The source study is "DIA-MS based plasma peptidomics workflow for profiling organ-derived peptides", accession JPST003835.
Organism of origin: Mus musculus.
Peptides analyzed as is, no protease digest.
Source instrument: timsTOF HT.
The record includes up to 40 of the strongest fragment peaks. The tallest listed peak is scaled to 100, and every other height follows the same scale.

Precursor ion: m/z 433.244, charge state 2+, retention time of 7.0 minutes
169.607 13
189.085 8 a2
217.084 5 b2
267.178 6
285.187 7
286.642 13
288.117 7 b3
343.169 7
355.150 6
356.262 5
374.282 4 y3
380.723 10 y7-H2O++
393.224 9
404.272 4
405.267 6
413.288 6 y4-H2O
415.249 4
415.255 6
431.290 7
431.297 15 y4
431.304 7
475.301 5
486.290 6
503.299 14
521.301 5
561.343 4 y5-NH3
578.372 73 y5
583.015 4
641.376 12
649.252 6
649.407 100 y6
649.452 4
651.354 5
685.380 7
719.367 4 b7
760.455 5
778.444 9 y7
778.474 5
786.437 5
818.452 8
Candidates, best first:
- SEAFGKVK (prob. 99%)
Modifications: none
Calculated monoisotopic mass: 864.4705 Da
Share of listed intensity explained: 56%
Bond coverage: 6 of 7
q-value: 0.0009
Order not shown by the fragments: K6-V7